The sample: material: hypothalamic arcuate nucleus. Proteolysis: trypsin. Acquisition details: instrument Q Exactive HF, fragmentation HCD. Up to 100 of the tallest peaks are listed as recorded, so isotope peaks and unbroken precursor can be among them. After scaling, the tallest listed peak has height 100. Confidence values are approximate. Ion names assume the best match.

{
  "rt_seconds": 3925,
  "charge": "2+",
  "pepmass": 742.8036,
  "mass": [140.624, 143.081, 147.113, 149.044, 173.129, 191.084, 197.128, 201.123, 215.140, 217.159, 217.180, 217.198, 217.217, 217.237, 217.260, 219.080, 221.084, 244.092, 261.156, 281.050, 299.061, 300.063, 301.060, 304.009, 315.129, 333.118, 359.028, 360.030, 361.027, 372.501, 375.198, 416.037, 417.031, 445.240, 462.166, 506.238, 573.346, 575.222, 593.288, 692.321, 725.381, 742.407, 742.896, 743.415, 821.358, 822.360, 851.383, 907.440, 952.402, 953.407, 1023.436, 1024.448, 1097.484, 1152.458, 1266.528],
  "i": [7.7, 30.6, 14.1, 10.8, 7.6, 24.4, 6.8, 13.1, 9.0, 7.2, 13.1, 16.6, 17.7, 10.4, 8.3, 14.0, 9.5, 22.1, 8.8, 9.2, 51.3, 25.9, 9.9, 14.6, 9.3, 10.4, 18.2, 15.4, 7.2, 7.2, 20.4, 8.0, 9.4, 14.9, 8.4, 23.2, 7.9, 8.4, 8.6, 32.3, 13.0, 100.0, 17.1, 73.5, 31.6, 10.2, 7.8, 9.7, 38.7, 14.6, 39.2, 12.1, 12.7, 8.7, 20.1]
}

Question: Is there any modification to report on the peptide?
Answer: Modifications to report: none.

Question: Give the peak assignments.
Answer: y1 +K 147.113 | y2 +N 261.156 | y3 +N 375.198 | y4 +M 506.238 | y5 +W 692.321 | y6 +E 821.358 | y7 +M 952.402 | y8 +A 1023.436 | y10 +NE 1266.528 | b2 +SM 219.080 | b3 +N 333.118 | b4 +E 462.166 | a2 191.084 | int NE 244.092 | int NEA 315.129 | y6 13C 822.360 | y7 13C 953.407 | y8 13C 1024.448

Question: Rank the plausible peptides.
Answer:
#1 SMNEAMEWMNNK - 0.99

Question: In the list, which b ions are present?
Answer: b2, b3 and b4.

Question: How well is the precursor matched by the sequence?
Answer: Error in ppm: +2.2 (calculated m/z 742.8020).

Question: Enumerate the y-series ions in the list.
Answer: y1, y2, y3, y4, y5, y6, y7, y8 and y10.

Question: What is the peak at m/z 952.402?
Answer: At m/z 952.402 the ion is y7, which denotes the last 7 residues (MEWMNNK), charge 1+.